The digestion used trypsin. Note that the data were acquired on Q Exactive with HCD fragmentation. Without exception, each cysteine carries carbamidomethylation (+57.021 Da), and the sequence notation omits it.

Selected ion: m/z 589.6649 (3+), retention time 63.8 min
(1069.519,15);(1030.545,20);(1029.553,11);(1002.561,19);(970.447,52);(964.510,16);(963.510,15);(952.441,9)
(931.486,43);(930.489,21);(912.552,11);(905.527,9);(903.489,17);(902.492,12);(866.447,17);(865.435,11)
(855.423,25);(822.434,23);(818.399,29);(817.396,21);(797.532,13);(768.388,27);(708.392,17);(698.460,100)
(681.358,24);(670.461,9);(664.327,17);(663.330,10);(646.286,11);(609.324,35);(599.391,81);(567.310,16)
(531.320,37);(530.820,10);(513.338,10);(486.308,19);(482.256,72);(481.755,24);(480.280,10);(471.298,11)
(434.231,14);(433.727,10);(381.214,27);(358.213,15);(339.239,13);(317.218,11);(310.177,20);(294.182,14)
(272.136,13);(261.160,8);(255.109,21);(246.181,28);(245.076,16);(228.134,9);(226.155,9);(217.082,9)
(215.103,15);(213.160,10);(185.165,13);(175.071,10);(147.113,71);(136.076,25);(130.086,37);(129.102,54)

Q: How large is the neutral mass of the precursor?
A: 1765.973 Da, calculated as (m/z − 1.00728) × 3.

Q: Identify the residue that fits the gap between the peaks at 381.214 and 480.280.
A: Delta = 99.066; match: valine (V) (residue mass 99.068).

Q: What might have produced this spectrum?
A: {"KPLFIVVDSSNSVAYK": "firm"}

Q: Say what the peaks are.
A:
y1-H2O	129.102
y1-NH3	130.086
imm. Y	136.076
y1	147.113
SS internal	175.071
IV-CO internal	185.165
IV internal	213.160
VD internal	215.103
b2	226.155
LF internal	261.160
y2	310.177
b3	339.239
PLF internal	358.213
y3	381.214
PLFI internal	471.298
y4	480.280
b4	486.308
y5	567.310
b5	599.391
y6-NH3	664.327
a6	670.461
y6	681.358
b6	698.460
y7	768.388
b7	797.532
y8	855.423
b8	912.552
y9-H2O	952.441
y9	970.447
y10	1069.519

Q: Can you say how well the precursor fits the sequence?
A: Calculation gives m/z 589.6611, hence an error of +6.5 ppm.

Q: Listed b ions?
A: b2, b3, b4, b5, b6, b7 and b8.